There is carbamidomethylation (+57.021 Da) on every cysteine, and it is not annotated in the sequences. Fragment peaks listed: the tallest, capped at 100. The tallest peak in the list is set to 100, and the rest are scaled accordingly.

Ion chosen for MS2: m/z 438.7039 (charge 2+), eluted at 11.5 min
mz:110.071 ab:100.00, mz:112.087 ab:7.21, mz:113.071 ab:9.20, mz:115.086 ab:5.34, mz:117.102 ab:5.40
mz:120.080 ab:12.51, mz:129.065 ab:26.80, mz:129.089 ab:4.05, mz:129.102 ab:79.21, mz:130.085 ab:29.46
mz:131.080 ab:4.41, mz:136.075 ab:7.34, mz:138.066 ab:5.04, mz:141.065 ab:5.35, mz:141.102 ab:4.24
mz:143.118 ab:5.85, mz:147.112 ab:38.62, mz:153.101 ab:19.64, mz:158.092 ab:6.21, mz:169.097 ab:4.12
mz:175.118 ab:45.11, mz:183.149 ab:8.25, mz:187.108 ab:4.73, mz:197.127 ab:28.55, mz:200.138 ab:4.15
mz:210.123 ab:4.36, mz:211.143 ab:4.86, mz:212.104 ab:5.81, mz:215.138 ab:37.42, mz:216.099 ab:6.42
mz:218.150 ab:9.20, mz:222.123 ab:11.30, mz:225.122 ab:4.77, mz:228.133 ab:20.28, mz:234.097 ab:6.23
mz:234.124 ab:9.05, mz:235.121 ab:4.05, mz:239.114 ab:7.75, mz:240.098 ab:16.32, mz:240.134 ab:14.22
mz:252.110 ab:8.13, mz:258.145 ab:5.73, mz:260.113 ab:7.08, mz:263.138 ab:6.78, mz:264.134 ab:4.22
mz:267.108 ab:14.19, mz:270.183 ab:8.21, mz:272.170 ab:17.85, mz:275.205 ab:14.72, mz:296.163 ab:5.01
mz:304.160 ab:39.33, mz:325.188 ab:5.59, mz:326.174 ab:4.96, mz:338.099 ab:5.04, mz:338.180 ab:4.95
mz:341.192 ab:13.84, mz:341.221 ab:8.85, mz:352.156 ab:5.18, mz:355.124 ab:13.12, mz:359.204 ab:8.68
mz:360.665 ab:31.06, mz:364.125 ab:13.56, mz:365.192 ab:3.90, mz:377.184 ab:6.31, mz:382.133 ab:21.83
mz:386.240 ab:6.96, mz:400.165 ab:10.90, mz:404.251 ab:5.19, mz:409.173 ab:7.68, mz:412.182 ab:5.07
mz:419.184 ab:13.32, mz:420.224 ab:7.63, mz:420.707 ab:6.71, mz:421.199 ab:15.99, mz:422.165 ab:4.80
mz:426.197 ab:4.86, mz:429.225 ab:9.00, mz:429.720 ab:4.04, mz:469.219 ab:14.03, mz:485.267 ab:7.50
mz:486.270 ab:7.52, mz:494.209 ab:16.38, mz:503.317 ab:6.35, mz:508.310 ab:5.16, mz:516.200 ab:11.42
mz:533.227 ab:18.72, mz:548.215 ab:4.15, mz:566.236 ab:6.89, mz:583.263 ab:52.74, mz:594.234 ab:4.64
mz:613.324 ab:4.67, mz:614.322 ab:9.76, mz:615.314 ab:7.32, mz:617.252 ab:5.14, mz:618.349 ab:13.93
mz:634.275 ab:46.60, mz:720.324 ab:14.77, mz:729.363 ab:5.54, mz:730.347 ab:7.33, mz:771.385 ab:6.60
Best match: ELTNDER (confident, 98%)
Mods: none; Elemental formula: C34H57N11O16; Mass error: -6.0 ppm; Source protein: NF-kappa-B-repressing factor (NKRF, O15226); Position in protein: 627-633; Organism: Homo sapiens; Neutral mass: 875.393 Da; Residues whose order the peaks leave open: E1-L2
Fragment assignments: 175.118 y1; 304.160 y2; 419.184 y3; 533.227 y4; 634.275 y5; 158.092 y1-NH3; 516.200 y4-NH3; 617.252 y5-NH3; 225.122 b2-H2O; 215.138 a2; 112.087 R-NH3 immonium

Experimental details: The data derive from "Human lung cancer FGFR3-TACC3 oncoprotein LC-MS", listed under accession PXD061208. Taxon: Homo sapiens. The sample: strain: A549; material: cell lysate immunoprecipitate; genotype: FGFR3 overexpression; extract: anti-FLAG immunoprecipitation. Enzyme used for proteolysis: trypsin. MS instrument: Orbitrap Exploris 480 | fragmentation: HCD.